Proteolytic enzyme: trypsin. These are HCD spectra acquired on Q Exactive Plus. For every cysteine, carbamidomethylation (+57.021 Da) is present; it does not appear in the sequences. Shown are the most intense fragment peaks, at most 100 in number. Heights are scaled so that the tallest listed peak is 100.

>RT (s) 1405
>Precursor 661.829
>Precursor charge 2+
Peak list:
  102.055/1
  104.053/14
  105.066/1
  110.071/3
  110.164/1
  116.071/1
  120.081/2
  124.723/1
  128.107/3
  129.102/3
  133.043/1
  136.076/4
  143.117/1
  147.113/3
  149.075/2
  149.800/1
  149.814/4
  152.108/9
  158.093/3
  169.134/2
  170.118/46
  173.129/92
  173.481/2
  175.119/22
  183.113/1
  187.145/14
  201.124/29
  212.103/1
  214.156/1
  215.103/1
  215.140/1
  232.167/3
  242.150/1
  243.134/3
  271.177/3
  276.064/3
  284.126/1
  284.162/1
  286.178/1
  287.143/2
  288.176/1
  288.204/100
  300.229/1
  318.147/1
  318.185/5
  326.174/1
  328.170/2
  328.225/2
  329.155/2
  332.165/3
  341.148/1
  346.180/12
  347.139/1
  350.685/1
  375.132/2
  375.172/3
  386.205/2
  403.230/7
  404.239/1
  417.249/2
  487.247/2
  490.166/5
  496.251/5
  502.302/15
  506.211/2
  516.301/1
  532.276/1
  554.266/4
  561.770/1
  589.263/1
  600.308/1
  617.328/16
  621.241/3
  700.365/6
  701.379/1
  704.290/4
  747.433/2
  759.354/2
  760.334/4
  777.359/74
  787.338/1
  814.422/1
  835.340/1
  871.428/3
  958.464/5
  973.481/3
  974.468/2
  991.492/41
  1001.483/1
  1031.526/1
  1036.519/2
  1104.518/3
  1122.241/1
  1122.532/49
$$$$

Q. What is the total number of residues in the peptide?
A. It contains 10 residues.

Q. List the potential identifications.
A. SIMK[hydroxyisobutyryl]CDVDIR, probability 90%

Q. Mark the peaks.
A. 288.204 y2, 173.129 a2, 777.359 y6, 1122.532 y8, 991.492 y7, 201.124 b2, 175.119 y1, 617.328 y5, 502.302 y4, 104.053 immonium M, 346.180 internal MK[hydroxyisobutyryl], 403.230 y3, 496.251 y7^2+, 318.185 internal MK[hydroxyisobutyryl]-CO, 760.334 y6-NH3, 1104.518 y8-H2O, 276.064 internal CD, 271.177 y2-NH3, 973.481 y7-H2O, 158.093 y1-NH3, 621.241 internal MK[hydroxyisobutyryl]CD, 375.172 internal K[hydroxyisobutyryl]C, 332.165 b3, 487.247 y7-H2O^2+, 386.205 y3-NH3, 974.468 y7-NH3, 506.211 internal MK[hydroxyisobutyryl]C, 375.132 internal CDV, 759.354 y6-H2O, 561.770 y8^2+, 589.263 internal K[hydroxyisobutyryl]CDV, 133.043 immonium C(cam), 183.113 b2-H2O, 215.103 internal DV